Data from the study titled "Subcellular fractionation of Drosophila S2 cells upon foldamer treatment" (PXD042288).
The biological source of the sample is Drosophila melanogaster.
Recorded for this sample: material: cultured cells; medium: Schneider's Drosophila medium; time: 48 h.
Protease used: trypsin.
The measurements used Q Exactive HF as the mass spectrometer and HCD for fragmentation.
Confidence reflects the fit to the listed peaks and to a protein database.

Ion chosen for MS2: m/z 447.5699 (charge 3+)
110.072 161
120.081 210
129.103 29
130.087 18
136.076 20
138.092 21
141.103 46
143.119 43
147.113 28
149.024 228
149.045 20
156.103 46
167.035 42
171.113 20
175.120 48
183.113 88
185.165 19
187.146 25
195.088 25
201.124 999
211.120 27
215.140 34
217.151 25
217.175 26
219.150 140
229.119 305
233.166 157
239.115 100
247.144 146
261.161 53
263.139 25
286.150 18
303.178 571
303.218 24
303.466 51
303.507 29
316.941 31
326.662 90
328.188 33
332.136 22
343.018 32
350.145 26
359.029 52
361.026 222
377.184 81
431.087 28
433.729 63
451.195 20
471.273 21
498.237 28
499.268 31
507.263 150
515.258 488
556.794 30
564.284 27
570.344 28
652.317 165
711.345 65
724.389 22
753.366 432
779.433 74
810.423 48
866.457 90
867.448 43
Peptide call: DLVFITHPDQR
Confidence in the match: secure, 99%
Molecular formula: C60H93N17O18 | Calculated mass: 1339.6884 Da | Precursor mass error: -0.4 ppm | Explained intensity: 75% | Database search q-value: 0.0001 | Protein match: Eukaryotic translation elongation factor 2 (eEF2, P13060) | Measured neutral mass: 1339.688 Da
Assignments: imm. H = 110.072, imm. F = 120.081, y1 = 175.120, int. IT-CO = 187.146, a2 = 201.124, int. TH-CO = 211.120, int. IT = 215.140, int. VF-CO = 219.150, b2 = 229.119, int. FI-CO = 233.166, int. TH = 239.115, int. VF = 247.144, int. FI = 261.161, y2-NH3 = 286.150, y2 = 303.178, y5^2 = 326.662, b3 = 328.188, int. HPD = 350.145, y6^2 = 377.184, y7^2 = 433.729, int. THPD = 451.195, y4-NH3 = 498.237, int. FITH = 499.268, y8^2 = 507.263, y4 = 515.258, y9^2 = 556.794, y5 = 652.317, y6 = 753.366, y7 = 866.457